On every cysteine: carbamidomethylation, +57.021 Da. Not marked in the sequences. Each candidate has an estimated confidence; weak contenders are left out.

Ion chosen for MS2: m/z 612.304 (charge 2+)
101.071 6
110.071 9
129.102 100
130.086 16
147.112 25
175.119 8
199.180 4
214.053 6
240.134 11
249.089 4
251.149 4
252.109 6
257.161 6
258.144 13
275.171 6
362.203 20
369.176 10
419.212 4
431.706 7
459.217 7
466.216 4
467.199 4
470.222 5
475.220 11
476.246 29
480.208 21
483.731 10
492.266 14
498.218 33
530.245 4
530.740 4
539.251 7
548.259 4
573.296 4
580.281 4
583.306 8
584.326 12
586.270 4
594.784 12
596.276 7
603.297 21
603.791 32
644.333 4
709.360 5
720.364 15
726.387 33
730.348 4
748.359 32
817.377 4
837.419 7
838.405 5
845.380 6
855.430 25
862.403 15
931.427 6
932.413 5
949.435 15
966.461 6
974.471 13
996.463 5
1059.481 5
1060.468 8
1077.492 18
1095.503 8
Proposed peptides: {"(-17.03)-QEKELHNSQK": "99%"}
Elemental formula: C51H82N16O19
Calculated monoisotopic mass: 1222.5942 Da
Bond coverage: 7 of 9
From protein: Sarcolemmal membrane-associated protein (SLMAP, Q14BN4)
Protein positions: 690-699
Taxon: Homo sapiens
Precursor neutral mass: 1222.593 Da
Identified fragments: 101.071: Q immonium, 110.071: H immonium, 129.102: y1-H2O, 130.086: y1-NH3, 147.112: y1, 251.149: int. LH, 252.109: int. HN, 257.161: y2-H2O, 258.144: y2-NH3, 275.171: y2, 362.203: y3, 369.176: b3, 419.212: y7-H2O++, 431.706: b7++, 459.217: y4-NH3, 466.216: b8-H2O++, 467.199: int. HNSQ, 470.222: a4, 475.220: b8++, 476.246: y4, 480.208: b4-H2O, 492.266: y8++, 498.218: b4, 530.245: b9-H2O++, 530.740: b9-NH3++, 539.251: b9++, 596.276: y5-NH3, 603.297: prec-H2O++, 603.791: prec-NH3++, 709.360: y6-NH3, 720.364: a6, 726.387: y6, 730.348: b6-H2O, 748.359: b6, 837.419: y7-H2O, 838.405: y7-NH3, 845.380: b7-NH3, 855.430: y7, 862.403: b7, 931.427: b8-H2O, 932.413: b8-NH3, 949.435: b8, 1059.481: b9-H2O, 1060.468: b9-NH3, 1077.492: b9

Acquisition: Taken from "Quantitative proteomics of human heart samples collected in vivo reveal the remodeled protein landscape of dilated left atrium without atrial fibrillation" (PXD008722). Species: Homo sapiens. Sample conditions: material: right atrium biopsy; clinical group: mitral valve regurgitation; fraction: 3. Proteolysis was carried out with trypsin. Mass spectrometer: Q Exactive. Fragmentation method: HCD.